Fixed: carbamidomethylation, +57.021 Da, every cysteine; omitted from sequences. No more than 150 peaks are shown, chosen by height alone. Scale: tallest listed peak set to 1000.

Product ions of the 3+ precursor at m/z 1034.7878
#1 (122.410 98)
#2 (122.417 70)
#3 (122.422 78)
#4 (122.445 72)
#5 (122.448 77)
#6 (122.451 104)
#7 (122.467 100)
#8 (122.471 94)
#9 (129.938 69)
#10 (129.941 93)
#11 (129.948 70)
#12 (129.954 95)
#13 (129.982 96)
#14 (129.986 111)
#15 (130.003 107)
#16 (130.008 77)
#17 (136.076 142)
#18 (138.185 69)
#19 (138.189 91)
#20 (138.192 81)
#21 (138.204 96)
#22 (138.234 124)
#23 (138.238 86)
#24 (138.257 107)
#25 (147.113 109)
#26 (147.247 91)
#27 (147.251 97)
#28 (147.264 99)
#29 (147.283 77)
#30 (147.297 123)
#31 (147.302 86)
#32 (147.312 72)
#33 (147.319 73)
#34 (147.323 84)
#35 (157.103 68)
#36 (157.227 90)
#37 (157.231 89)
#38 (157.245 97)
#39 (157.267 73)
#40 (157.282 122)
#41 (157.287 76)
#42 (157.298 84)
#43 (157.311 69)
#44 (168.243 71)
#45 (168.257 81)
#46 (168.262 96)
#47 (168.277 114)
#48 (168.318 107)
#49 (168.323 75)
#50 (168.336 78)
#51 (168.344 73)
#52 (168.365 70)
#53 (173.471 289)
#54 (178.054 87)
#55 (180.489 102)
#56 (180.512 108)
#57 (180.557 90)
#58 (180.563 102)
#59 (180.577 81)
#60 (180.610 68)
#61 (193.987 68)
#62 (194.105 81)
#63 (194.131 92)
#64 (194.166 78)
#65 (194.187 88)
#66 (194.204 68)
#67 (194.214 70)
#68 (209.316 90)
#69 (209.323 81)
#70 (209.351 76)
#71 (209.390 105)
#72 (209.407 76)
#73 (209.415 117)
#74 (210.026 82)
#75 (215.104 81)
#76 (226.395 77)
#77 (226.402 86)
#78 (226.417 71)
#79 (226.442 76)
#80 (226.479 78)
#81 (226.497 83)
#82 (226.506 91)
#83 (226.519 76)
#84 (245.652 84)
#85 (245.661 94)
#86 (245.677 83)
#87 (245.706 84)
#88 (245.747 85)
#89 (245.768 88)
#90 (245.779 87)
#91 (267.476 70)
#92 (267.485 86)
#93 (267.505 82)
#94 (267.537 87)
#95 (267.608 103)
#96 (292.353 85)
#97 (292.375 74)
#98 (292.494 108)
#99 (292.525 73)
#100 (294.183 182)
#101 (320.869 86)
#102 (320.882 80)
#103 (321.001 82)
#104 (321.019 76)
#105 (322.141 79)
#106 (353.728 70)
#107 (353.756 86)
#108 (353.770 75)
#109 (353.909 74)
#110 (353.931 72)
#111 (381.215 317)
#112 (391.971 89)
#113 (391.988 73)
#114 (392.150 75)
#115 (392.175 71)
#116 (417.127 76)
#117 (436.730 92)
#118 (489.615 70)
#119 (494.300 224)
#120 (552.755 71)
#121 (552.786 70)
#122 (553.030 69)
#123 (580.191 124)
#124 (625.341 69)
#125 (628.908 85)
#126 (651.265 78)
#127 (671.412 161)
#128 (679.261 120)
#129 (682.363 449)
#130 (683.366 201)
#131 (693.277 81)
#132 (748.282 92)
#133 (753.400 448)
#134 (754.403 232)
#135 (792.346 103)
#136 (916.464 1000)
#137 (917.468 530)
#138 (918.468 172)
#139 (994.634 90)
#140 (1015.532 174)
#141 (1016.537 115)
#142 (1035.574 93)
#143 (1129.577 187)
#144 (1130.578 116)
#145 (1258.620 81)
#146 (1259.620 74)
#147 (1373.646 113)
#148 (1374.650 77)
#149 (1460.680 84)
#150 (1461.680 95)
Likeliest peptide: VDEDGYLSYAVDGSGNSDENVYAGMLSFK (very strong)
Elemental formula: C134H196N32O51S
Calculated monoisotopic mass: 3101.3448 Da
Error: -1.0 ppm
Share of listed intensity explained: 35%
Bonds covered: 16 of 28
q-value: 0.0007
Order not shown by the fragments: V1-D2, E3-Y6, S8-N16
Interpreted peaks:
- y1, 147.113
- y2, 294.183
- y3, 381.215
- y4, 494.300
- y5, 625.341
- y6, 682.363
- y7, 753.400
- y8, 916.464
- y9, 1015.532
- y10, 1129.577
- y11, 1258.620
- y12, 1373.646
- y13, 1460.680
- b2, 215.104
- b6, 679.261
- b7, 792.346
- a6, 651.265
- internal SYA, 322.141
- internal DEDG, 417.127
- Imm-Y, 136.076
- y6 iso1, 683.366
- y7 iso1, 754.403
- y8 iso1, 917.468
- y8 iso2, 918.468
- y9 iso1, 1016.537
- y10 iso1, 1130.578
- y11 iso1, 1259.620
- y12 iso1, 1374.650
- y13 iso1, 1461.680

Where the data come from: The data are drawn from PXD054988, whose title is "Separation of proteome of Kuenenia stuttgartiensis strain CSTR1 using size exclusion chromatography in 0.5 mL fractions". Sample from Candidatus Kuenenia stuttgartensis. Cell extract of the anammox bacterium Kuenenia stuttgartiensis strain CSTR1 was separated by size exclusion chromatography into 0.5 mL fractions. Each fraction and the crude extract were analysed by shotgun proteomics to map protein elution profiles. Peptides were produced with trypsin as the protease. Fragmentation: HCD; instrument: Orbitrap Fusion.